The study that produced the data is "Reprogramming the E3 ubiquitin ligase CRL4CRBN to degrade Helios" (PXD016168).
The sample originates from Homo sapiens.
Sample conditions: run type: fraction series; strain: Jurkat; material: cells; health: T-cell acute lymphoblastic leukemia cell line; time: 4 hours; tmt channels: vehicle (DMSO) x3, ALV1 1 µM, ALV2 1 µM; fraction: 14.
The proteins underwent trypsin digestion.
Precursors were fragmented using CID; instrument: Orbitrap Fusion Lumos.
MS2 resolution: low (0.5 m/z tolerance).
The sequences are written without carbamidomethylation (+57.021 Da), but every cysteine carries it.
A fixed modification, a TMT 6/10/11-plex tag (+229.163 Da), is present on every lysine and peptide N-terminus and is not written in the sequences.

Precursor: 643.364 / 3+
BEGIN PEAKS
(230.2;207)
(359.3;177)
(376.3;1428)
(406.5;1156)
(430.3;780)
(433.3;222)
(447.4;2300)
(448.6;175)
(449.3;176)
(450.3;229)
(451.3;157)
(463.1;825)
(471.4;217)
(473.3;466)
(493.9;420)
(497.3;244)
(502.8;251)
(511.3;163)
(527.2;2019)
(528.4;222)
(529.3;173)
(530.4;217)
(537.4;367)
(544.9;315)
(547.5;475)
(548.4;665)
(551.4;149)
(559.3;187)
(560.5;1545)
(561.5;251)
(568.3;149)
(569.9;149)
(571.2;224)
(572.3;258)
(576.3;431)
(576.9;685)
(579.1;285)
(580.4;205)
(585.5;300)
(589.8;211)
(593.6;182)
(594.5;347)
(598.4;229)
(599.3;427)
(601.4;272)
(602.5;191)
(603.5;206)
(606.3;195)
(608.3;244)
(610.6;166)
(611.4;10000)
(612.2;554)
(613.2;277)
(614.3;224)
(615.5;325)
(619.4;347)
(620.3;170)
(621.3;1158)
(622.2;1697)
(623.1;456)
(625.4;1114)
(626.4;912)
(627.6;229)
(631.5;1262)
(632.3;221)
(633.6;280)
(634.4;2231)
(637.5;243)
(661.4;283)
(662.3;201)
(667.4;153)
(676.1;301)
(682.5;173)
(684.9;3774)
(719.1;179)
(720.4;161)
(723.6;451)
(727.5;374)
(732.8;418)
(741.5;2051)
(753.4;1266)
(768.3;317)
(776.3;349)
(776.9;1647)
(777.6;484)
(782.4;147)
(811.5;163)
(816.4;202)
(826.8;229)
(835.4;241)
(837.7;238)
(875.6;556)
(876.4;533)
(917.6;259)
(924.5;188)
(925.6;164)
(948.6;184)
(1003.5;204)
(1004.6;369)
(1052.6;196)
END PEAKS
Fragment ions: 376.3 [y1], 447.4 [y2], 560.5 [y3], 723.6 [y4], 463.1 [y6^2+], 816.4 [b6], 917.6 [b7], 1004.6 [b8], 684.9 [b11^2+], 776.9 [b13^2+], 561.5 [y3 isotope]
Putative peptide: TVPSTTTSSNYLAK
Match confidence: 0.99
Monoisotopic mass: 1927.0668 Da
Explained intensity: 22%
Cleavages seen: 7 of 13